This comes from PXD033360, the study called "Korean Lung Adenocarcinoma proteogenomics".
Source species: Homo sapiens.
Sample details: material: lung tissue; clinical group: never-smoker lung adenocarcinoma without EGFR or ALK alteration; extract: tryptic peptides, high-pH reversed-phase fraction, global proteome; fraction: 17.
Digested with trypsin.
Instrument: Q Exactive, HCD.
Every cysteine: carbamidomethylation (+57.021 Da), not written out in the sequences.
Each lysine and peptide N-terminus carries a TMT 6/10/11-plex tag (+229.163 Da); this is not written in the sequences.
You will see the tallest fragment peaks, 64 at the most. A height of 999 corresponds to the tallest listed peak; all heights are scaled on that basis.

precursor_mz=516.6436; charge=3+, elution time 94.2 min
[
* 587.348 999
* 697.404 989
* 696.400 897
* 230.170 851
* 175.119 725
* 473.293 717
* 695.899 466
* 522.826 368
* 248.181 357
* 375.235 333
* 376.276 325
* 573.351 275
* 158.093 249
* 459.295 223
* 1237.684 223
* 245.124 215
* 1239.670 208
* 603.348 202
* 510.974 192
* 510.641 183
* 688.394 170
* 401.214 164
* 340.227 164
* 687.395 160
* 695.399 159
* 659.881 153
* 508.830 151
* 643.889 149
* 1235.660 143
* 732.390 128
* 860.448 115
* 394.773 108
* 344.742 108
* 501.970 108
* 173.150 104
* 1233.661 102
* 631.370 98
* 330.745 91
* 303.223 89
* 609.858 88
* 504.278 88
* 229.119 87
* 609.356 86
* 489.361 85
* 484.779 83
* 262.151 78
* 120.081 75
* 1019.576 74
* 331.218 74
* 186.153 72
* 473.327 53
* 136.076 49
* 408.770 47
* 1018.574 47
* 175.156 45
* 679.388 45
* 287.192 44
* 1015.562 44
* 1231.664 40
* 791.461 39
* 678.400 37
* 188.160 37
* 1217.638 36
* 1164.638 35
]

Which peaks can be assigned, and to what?
  158.093 y1-NH3
  175.119 y1
  229.119 int EV
  230.170 intact tag
  245.124 y2-NH3
  262.151 y2
  303.223 a1
  331.218 b1
  344.742 b2^2
  375.235 y3
  408.770 b3^2
  473.293 b4^2
  504.278 y4
  510.641 precursor-H2O^3
  510.974 precursor-H2O^3 M+1
  522.826 b5^2
  587.348 b6^2
  603.348 y5
  609.356 y8^2
  609.858 y8^2 M+1
  643.889 b7^2
  678.400 b8-H2O^2
  732.390 y6
  860.448 y7

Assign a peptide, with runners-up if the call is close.
1. TKQEVEISR: confident